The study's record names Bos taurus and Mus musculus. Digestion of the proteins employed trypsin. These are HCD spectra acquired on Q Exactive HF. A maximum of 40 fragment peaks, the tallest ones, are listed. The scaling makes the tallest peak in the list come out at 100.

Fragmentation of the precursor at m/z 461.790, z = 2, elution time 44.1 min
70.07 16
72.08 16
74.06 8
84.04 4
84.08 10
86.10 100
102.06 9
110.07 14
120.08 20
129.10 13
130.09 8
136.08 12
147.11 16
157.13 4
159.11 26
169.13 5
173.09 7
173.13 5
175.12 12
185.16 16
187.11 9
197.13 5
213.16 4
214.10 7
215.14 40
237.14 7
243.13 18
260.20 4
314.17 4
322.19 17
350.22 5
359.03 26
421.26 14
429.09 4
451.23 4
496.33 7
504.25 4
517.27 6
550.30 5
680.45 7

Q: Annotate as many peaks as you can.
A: 147.11 (y1 +K), 260.20 (y2 +I), 496.33 (y4 +HV), 680.45 (y6 +AI), 243.13 (b2 +LE), 314.17 (b3 +A), 129.10 (y1-H2O), 130.09 (y1-NH3), 215.14 (a2), 185.16 (internal-VI-CO), 213.16 (internal-VI), 237.14 (internal-HV), 322.19 (internal-AIH), 350.22 (internal-IHV), 421.26 (internal-AIHV), 451.23 (internal-EAIH), 72.08 (imm(V)), 84.04 (imm(E-H2O)), 84.08 (imm(K-NH3)), 86.10 (imm(L/I)), 102.06 (imm(E)), 110.07 (imm(H))

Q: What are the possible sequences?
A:
1. LEAIHVIK (0.98)

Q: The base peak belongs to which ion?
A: m/z 86.10 is identified as imm(L/I), representing the immonium ion of leucine or isoleucine.

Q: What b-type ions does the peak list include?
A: b2 and b3.

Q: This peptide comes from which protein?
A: T-complex protein 1 subunit beta (CCT2, Q3ZBH0, Bos taurus), residues 196 to 203 (shared; other genes: 1).